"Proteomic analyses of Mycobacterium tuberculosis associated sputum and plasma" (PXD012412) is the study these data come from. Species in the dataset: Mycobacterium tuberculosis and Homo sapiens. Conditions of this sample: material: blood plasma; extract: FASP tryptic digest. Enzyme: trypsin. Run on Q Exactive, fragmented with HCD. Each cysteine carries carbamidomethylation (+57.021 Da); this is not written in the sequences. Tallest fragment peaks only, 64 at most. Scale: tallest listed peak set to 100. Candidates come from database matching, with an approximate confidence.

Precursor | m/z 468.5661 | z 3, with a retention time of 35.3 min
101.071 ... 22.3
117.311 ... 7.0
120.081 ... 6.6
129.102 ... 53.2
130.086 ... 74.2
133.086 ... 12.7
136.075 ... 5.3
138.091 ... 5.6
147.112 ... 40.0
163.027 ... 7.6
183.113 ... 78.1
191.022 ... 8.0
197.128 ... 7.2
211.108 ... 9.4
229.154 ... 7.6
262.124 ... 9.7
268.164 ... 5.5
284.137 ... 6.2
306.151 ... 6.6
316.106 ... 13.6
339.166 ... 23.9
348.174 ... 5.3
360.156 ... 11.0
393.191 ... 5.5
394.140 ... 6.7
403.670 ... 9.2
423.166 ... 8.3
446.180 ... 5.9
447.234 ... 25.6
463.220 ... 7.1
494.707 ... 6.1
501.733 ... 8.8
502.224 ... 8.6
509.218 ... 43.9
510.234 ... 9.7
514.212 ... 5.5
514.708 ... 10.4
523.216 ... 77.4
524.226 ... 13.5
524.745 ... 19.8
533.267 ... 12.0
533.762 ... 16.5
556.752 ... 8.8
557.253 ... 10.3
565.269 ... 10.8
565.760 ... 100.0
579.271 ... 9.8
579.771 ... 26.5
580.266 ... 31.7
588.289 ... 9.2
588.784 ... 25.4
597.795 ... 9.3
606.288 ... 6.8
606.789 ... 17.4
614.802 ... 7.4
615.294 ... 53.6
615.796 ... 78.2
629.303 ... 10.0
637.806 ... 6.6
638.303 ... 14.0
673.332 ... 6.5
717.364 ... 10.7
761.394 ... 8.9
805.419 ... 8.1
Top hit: unknown
Observed mass: 1402.676 Da